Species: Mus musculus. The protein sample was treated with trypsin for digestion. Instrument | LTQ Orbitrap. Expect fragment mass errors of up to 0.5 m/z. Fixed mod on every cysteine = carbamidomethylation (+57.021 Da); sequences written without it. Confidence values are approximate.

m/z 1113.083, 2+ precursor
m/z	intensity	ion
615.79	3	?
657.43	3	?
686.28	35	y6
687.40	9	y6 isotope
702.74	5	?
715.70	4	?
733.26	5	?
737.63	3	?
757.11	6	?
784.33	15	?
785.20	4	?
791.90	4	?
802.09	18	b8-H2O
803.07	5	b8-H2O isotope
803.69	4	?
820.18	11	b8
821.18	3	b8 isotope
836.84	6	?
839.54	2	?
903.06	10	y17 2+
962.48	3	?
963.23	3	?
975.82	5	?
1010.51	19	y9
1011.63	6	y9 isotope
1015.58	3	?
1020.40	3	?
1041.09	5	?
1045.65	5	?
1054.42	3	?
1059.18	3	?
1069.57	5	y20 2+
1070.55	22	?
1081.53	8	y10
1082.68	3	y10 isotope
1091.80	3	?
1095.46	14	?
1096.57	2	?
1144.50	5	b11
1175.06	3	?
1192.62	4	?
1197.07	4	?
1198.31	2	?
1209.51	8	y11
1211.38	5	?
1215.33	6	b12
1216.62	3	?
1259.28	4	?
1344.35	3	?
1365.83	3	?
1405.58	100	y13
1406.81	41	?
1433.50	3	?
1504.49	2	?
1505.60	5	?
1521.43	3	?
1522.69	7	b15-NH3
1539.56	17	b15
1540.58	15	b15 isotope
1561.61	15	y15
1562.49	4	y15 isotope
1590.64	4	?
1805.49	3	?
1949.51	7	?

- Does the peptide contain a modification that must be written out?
  No, none to report.

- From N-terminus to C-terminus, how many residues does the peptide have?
  21 residues.

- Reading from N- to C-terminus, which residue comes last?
  The residue is lysine (K).

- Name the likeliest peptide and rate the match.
  SSFVGWGVPVQAPQVPEAIEK, probability 99%

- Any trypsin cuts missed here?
  No missed cleavages.

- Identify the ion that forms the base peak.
  At m/z 1405.58: y13, corresponding to the last 13 residues (PVQAPQVPEAIEK), charge 1+.

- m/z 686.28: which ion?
  m/z 686.28, ion y6, the last 6 residues (PEAIEK), charge 1+.